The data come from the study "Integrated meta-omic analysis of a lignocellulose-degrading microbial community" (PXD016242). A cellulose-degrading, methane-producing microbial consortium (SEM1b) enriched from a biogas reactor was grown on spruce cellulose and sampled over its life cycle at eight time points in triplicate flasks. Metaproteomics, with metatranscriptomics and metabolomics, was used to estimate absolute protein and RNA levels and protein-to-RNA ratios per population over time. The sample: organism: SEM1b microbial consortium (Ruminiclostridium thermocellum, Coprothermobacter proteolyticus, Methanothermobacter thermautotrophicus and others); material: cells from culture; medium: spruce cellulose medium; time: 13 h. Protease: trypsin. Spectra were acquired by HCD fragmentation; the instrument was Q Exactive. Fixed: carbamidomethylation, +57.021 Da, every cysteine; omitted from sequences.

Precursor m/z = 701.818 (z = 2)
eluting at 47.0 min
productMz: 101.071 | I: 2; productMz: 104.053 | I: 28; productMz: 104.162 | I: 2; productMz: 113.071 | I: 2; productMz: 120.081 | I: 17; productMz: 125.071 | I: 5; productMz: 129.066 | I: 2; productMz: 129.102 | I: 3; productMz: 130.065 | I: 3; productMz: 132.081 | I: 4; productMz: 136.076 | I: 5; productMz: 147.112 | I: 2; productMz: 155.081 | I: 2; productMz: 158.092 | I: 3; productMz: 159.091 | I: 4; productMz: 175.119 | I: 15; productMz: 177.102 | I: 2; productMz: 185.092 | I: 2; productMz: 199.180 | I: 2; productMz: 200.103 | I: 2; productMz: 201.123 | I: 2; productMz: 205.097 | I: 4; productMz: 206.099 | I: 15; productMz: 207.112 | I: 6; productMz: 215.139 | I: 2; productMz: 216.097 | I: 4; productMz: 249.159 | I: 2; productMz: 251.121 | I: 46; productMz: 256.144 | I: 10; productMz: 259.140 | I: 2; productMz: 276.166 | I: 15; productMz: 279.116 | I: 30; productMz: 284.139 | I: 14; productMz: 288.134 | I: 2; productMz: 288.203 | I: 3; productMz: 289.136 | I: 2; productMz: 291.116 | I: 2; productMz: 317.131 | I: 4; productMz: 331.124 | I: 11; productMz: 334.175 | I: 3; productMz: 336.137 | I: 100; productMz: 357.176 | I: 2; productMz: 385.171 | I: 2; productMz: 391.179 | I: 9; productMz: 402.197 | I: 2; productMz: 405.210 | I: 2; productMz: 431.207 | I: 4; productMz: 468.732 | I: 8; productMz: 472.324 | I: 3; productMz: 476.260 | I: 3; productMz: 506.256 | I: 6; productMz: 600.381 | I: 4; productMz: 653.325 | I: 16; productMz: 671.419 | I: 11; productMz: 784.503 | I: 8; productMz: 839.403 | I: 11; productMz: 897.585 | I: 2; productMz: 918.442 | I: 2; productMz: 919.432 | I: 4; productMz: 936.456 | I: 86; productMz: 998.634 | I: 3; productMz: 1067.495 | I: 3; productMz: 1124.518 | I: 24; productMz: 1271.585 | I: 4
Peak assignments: y(1) +R = 175.12 | y(2) +T = 276.17 | y(3) +E = 405.21 | y(4) +T = 506.26 | y(5) +F = 653.33 | y(6) +W = 839.40 | y(7) +P = 936.46 | y(7)^2 = 468.73 | y(8) +M = 1067.50 | y(9) +G = 1124.52 | y(10) +F = 1271.59 | b(2) +MF = 279.12 | b(3) +G = 336.14 | y(1)-NH3 = 158.09 | y(2)-NH3 = 259.14 | y(7)-H2O = 918.44 | y(7)-NH3 = 919.43 | a(2) = 251.12 | internal FG-CO = 177.10 | internal FG = 205.10 | internal PW-CO = 256.14 | internal PW = 284.14 | internal PWF = 431.21 | imm. M = 104.05 | imm. F = 120.08 | imm. W = 159.09
Peptide matches: {"MFGMPWFTETR": "99%"}
Modified residues: none | Monoisotopic mass: 1401.6210 Da | Share of listed intensity explained: 77% | Backbone bonds with an ion: 10 of 10 | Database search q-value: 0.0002 | Residues the ladder does not order: none